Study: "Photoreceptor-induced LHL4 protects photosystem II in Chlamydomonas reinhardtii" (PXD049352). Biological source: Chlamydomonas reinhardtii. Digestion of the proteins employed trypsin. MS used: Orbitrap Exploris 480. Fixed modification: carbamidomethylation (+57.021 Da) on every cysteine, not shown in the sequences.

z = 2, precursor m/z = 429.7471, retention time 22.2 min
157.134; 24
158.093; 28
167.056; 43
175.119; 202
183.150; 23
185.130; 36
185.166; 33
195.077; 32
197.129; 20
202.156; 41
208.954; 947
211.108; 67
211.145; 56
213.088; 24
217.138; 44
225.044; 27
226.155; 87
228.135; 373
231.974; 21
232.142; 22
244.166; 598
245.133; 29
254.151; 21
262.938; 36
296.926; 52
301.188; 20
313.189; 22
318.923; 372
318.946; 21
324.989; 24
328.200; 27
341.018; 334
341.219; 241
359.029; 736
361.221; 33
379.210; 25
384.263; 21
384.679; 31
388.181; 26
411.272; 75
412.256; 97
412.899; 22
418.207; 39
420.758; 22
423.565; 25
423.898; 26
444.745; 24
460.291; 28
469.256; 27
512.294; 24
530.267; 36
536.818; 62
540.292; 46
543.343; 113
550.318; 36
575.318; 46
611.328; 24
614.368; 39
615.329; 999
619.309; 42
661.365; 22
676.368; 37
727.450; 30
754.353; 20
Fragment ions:
- 244.166: y2
- 614.368: y5
- 727.450: y6
- 245.133: b2
- 615.329: b5
- 226.155: y2-18
- 217.138: a2
Top hit: MLVRDPK
Match confidence: tentative
Measured neutral mass: 857.480 Da
Likely co-fragmented peptide: SRPQAATDVSVR (3+, m/z 429.57): y1 175.119, y3 361.221, y4 460.291, b4 469.256, b5 540.292, y5 575.318, b6 611.328, y6 676.368